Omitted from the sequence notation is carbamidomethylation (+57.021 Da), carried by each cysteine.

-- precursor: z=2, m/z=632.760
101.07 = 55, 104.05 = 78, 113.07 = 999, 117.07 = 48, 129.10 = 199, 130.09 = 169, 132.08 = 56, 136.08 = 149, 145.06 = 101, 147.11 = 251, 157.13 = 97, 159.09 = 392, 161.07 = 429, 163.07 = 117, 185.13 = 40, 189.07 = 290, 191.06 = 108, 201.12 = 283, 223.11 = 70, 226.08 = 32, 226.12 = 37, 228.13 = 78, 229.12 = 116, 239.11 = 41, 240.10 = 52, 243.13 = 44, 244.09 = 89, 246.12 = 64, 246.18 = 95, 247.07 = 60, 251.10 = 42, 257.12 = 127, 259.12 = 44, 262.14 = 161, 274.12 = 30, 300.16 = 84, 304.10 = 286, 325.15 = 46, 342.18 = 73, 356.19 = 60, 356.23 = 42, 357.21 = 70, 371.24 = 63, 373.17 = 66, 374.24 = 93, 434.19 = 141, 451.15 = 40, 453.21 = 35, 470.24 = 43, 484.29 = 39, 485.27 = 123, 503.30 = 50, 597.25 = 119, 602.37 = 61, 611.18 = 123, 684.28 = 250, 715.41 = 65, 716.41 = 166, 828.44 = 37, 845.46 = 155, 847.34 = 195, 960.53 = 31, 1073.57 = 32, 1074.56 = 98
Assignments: a2 117.07, y1-H2O 129.10, y1-NH3 130.09, imm Y 136.08, b2 145.06, y1 147.11, imm W 159.09, y2 262.14, y4 434.19, int YGDD 451.15, y5 597.25, y6 684.28
Rank 1: SGSWYSYGDDK
Est. probability: 0.99
Other possibilities: none close
Molecular formula: C56H73N13O21
Monoisotopic mass: 1263.5044 Da
Explained intensity: 26%
Bonds covered: 6 of 10
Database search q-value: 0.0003
Protein match: Protein RecA (recA, S6A8D0)
Residues: 300-310
Measured neutral mass: 1263.505 Da
Order not shown by the fragments: S1-G2, S3-Y5, G8-D9

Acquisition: Sample details: organism: Treponema pedis; material: cell pellet. Protein digestion was performed with trypsin. Instrument: Q Exactive.